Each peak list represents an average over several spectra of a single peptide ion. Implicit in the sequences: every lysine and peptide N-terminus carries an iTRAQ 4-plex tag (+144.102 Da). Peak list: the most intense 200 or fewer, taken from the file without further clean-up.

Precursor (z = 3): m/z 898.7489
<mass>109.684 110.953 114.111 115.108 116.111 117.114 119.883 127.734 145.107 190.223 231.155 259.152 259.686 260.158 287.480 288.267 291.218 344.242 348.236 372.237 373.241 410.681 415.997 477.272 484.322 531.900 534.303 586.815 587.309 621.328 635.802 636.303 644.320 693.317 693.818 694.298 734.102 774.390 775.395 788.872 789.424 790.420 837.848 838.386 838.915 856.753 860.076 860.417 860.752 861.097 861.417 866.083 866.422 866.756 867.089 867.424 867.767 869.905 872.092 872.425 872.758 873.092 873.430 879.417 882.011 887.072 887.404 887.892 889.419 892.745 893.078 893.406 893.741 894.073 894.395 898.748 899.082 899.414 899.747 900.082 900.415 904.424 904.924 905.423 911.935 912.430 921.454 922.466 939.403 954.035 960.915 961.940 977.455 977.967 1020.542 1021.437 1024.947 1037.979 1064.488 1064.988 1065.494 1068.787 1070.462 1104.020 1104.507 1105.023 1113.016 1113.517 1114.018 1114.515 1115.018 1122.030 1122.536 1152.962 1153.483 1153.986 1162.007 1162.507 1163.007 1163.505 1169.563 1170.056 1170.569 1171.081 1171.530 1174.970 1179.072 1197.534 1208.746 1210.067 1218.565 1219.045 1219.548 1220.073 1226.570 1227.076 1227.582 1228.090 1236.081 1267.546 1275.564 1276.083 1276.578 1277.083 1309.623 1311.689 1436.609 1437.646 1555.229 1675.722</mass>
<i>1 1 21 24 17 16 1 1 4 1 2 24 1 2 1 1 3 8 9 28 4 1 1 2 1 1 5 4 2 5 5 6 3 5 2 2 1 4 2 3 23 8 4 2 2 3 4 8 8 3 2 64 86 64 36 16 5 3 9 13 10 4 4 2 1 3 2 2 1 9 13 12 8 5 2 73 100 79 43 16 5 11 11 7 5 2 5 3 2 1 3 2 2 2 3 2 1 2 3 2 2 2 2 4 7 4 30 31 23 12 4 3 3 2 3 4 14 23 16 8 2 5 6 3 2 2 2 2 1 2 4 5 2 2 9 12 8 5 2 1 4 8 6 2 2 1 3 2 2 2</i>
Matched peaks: 291.218 [y_1 +K]; 348.236 [y_2 +G]; 477.272 [y_3 +E]; 534.303 [y_4 +G]; 621.328 [y_5 +S]; 789.424 [y_7 +PA]; 635.802 [y_11^2]; 693.317 [y_12^2 +D]; 837.848 [y_15^2 +SSD]; 960.915 [y_17^2 +FV]; 1162.007 [y_21^2]; 1218.565 [y_22^2 +L]; 259.152 [b_1 +N]; 372.237 [b_2 +L]; 774.390 [b_6]; 921.454 [b_7 +F]; 1020.542 [b_8 +V]; 1309.623 [b_11 +SSD]; 869.905 [b_15^2]; 939.403 [y_8-NH3]; 586.815 [y_11-H3PO4^2]; 644.320 [y_12-H3PO4^2]; 788.872 [y_15-H3PO4^2]; 838.386 [y_16-H3PO4^2]; 911.935 [y_17-H3PO4^2]; 977.455 [y_18-H3PO4^2]; 1064.488 [y_20-H3PO4^2]; 1104.507 [y_20-H2O^2]; 1113.016 [y_21-H3PO4^2]; 1152.962 [y_21-H2O^2]; 1169.563 [y_22-H3PO4^2]; 1210.067 [y_22-NH3^2]; 904.424 [b_7-NH3]; 231.155 [a_1]; 344.242 [a_2]; 866.083 [precursor-H3PO4^3]; 892.745 [precursor-H2O^3]; 898.748 [precursor^3]; 145.107 [cleaved tag]; 114.111 [reporter ion]; 115.108 [reporter ion]; 116.111 [reporter ion]; 117.114 [reporter ion]; 260.158 [b_1 isotope]; 373.241 [b_2 isotope]; 587.309 [y_11-H3PO4^2 isotope]; 636.303 [y_11^2 isotope]; 693.818 [y_12^2 isotope]; 775.395 [b_6 isotope]; 790.420 [y_7 isotope]; 866.422 [precursor-H3PO4^3 isotope]; 866.756 [precursor-H3PO4^3 2nd isotope]; 867.089 [precursor-H3PO4^3 3rd isotope]; 893.078 [precursor-H2O^3 isotope]; 893.406 [precursor-H2O^3 2nd isotope]; 893.741 [precursor-H2O^3 3rd isotope]; 899.082 [precursor^3 isotope]; 899.414 [precursor^3 2nd isotope]; 899.747 [precursor^3 3rd isotope]; 905.423 [b_7-NH3 isotope]; 912.430 [y_17-H3PO4^2 isotope]; 922.466 [b_7 isotope]; 977.967 [y_18-H3PO4^2 isotope]; 1064.988 [y_20-H3PO4^2 isotope]; 1065.494 [y_20-H3PO4^2 2nd isotope]; 1105.023 [y_20-H2O^2 isotope]; 1113.517 [y_21-H3PO4^2 isotope]; 1114.018 [y_21-H3PO4^2 2nd isotope]; 1114.515 [y_21-H3PO4^2 3rd isotope]; 1153.483 [y_21-H2O^2 isotope]; 1153.986 [y_21-H2O^2 2nd isotope]; 1162.507 [y_21^2 isotope]; 1163.007 [y_21^2 2nd isotope]; 1163.505 [y_21^2 3rd isotope]; 1170.056 [y_22-H3PO4^2 isotope]; 1170.569 [y_22-H3PO4^2 2nd isotope]; 1171.081 [y_22-H3PO4^2 3rd isotope]
Candidate: NLPSSMFVSSDDASRS(ph)PASGEGK [highly likely]
Modifications: phosphorylation on S16
Share of listed intensity explained: 80%
Cleavages seen: 14 of 22
Stretches of unproven order: P3-M6, S9-D11, A13-R15, P17-A18

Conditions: Organism: Mus musculus. For these spectra the fragmentation method was HCD.